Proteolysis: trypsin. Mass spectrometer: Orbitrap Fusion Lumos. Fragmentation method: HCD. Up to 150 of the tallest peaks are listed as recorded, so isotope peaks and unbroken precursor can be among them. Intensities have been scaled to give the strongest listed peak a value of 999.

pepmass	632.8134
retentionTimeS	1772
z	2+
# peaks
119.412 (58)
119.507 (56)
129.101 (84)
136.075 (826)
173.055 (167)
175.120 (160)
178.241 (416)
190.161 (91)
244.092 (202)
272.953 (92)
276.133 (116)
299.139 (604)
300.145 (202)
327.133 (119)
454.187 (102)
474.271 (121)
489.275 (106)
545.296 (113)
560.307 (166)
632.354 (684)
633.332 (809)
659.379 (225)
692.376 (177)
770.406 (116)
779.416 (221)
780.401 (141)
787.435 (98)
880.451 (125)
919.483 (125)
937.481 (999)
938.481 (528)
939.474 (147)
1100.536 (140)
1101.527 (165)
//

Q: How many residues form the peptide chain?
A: 13 residues in total.

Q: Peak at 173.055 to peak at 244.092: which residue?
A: That is a gap of 71.037, so it matches alanine (A) (residue mass 71.037).

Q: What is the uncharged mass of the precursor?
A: Computed: 1263.612 Da. Method: (m/z − 1.00728) × 2.

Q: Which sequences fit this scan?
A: DGASFQVAGDIGK
Conf.: 99%

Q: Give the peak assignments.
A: 659.379 -> y7, 244.092 -> b3, 173.055 -> b2, 560.307 -> y6, 770.406 -> y8-NH3, 489.275 -> y5, 787.435 -> y8, 129.101 -> y1-H2O

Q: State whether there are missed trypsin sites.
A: No, none.

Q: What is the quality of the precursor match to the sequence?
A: The calculated value is m/z 632.8120, and the resulting error is +2.1 ppm.

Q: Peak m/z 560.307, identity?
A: m/z 560.307 is identified as y6, representing the last 6 residues (AGDIGK), charge 1+.

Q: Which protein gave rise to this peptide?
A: Uncharacterized protein (I4F81_008654, A0ACC3C746, Pyropia yezoensis), residues 167 to 179.